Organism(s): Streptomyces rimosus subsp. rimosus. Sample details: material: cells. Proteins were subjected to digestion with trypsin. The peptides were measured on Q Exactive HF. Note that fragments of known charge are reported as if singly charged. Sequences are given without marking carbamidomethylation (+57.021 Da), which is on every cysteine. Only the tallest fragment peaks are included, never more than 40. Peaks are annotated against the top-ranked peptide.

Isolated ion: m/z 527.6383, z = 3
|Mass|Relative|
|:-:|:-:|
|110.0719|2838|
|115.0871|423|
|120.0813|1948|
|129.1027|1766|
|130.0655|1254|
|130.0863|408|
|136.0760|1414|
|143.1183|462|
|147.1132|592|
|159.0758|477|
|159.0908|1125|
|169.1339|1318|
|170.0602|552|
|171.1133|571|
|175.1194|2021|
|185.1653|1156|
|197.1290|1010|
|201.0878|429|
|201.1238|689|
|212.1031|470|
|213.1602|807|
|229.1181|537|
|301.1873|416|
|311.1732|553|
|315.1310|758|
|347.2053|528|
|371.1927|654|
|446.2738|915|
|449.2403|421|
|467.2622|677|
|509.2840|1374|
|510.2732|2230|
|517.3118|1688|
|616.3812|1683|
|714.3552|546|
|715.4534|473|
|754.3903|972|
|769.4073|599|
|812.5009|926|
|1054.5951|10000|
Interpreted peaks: y1+ at 175.1194 | y3+ at 347.2053 | y4+ at 446.2738 | y5+ at 517.3118 | y6+ at 616.3812 | y7+ at 715.4534 | y8+ at 812.5009 | b2+ at 213.1602 | b8+ at 769.4073 | a2+ at 185.1653
Candidate peptides:
1. IVEELGGAPVVAVATR 0.99
Chemical formula: C70H121N19O22 | Monoisotopic mass: 1579.8934 Da | Mass error: -0.2 ppm | Matched intensity: 23% | Bond coverage: 8 of 15 | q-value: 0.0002 | Taxon: Streptomyces rimosus | Observed mass: 1579.893 Da | Residues whose order the peaks leave open: I1-V2, E3-A8, A14-T15